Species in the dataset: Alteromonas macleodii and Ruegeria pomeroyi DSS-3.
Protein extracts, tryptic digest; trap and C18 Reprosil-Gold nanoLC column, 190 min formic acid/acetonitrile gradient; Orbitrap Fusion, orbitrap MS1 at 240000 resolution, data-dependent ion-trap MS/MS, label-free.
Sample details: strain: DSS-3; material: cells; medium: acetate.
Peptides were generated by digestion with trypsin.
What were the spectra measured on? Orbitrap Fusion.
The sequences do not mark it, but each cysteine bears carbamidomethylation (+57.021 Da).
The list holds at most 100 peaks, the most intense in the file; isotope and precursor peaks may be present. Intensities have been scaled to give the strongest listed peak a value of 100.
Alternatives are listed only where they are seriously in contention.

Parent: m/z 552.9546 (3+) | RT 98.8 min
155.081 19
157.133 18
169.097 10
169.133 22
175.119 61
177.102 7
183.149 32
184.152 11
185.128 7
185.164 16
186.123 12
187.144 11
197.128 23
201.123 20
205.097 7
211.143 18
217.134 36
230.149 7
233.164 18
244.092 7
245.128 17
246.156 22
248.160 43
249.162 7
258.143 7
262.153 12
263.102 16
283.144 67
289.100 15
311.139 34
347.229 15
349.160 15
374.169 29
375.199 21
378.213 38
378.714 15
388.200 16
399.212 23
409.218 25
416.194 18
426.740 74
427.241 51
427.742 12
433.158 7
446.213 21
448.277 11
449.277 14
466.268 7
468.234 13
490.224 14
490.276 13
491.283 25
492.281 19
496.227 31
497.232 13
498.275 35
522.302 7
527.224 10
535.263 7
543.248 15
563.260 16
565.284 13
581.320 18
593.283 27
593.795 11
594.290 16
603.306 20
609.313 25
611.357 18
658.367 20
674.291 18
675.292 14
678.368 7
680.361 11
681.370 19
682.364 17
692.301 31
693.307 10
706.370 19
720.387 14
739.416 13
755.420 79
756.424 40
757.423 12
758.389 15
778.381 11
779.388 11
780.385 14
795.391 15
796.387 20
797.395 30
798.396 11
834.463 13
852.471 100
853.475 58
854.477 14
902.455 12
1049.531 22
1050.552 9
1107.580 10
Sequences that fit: {"FGGGPFEIPPGGHFIK": "90%"}
Modified residues: none | Calculated mass: 1655.8460 Da | Explained intensity: 40% | Bond coverage: 7 of 15 | Source protein: Penicillin-binding protein 1A (mrca, Q5LQA6) | Residues: 730-745 | Organism: Ruegeria pomeroyi | Residues the ladder does not order: F1-G2, G3-P5, G11-K16
Identified fragments:
m/z 658.37: y6+
m/z 755.42: y7+
m/z 378.21: y7++
m/z 852.47: y8+
m/z 426.74: y8++
m/z 205.10: b2+
m/z 416.19: b5+
m/z 563.26: b6+
m/z 692.30: b7+
m/z 674.29: b7-H2O+
m/z 177.10: a2+
m/z 388.20: a5+
m/z 535.26: a6+
m/z 349.16: int. PGGH
m/z 374.17: int. PFE
m/z 446.21: int. PPGGH
m/z 496.23: int. PGGHF
m/z 593.28: int. PPGGHF
m/z 609.31: int. PGGHFI
m/z 378.71: y7++ isotope
m/z 427.24: y8++ isotope
m/z 427.74: y8++ 2nd isotope
m/z 497.23: int. PGGHF isotope
m/z 594.29: int. PPGGHF isotope
m/z 675.29: b7-H2O+ isotope
m/z 693.31: b7+ isotope
m/z 756.42: y7+ isotope
m/z 757.42: y7+ 2nd isotope
m/z 853.48: y8+ isotope
m/z 854.48: y8+ 2nd isotope